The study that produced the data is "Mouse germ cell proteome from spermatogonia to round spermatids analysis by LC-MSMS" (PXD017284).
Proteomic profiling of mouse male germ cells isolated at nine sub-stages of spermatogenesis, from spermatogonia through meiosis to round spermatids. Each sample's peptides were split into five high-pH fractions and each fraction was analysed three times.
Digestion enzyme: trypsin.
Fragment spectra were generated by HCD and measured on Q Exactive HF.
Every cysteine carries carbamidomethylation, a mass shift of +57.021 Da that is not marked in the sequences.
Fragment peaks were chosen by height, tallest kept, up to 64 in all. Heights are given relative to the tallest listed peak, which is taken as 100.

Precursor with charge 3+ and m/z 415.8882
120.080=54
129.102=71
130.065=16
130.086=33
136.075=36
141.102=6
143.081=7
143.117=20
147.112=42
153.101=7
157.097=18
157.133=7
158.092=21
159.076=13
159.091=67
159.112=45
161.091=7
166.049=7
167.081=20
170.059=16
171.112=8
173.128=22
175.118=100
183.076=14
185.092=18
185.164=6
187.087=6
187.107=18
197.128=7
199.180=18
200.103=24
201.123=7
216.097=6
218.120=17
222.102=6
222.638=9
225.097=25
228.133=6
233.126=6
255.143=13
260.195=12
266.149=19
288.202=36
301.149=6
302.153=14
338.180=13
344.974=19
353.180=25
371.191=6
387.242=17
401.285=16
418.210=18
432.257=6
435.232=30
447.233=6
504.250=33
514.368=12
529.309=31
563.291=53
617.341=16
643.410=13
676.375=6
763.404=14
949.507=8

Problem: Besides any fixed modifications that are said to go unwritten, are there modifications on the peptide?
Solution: No, none.

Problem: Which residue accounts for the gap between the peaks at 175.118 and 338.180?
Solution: The spacing of 163.062 matches tyrosine (Y), whose residue mass is 163.063.

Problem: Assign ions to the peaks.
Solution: imm(Y) 136.075, y1-NH3 158.092, y1 175.118, b2-NH3 183.076, b2 200.103, y3²⁺ 218.120, y2 338.180, internal-PSVS 371.191, y3-NH3 418.210, y3 435.232, y5 563.291, y6 676.375, y7 763.404, y9 949.507

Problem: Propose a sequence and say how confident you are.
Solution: AQPSVSLGAPYR - 99%

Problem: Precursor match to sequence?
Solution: The m/z calculates to 415.8911, so the error is -6.9 ppm.

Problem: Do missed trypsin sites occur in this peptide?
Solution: No, none.